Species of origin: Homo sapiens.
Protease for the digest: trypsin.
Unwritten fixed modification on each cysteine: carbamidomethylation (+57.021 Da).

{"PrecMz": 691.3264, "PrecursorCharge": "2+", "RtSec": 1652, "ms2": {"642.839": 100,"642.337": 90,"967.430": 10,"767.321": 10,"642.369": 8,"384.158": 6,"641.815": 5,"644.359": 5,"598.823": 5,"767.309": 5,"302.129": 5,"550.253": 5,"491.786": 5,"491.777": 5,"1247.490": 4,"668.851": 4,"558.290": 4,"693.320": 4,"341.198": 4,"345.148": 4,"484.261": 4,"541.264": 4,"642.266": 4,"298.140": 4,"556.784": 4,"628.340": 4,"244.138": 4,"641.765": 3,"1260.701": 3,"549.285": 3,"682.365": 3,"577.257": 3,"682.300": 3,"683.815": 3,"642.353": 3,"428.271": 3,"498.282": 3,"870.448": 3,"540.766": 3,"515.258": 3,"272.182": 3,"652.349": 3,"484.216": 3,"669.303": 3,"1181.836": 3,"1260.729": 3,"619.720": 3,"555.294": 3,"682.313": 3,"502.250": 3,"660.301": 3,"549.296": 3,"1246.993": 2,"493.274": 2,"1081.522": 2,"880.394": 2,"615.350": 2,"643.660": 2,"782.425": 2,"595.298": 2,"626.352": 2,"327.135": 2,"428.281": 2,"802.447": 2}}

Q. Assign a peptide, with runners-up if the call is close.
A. SVDISLGDS[Phospho]PRR (0.99)

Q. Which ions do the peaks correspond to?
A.
| m/z | ion |
|---|---|
| 428.271 | y3 +PRR |
| 767.321 | y6 +GDS[Phospho] |
| 384.158 | y6^2+ |
| 880.394 | y7 +L |
| 967.430 | y8 +S |
| 484.216 | y8^2+ |
| 540.766 | y9^2+ +I |
| 302.129 | b3 +SVD |
| 502.250 | b5 +IS |
| 577.257 | y4-H2O |
| 782.425 | y7-H3PO4 |
| 491.777 | y9-H3PO4^2+ |
| 549.285 | y10-H3PO4^2+ |
| 598.823 | y11-H3PO4^2+ |
| 642.337 | precursor-H3PO4^2+ |
| 682.313 | precursor-H2O^2+ |
| 541.264 | y9^2+ M+1 |
| 642.839 | precursor-H3PO4^2+ M+1 |

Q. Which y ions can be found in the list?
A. y3, y6, y7, y8 and y9.

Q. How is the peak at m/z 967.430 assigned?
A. The peak at m/z 967.430 belongs to y8, i.e. the last 8 residues (SLGDSPRR), charge 1+.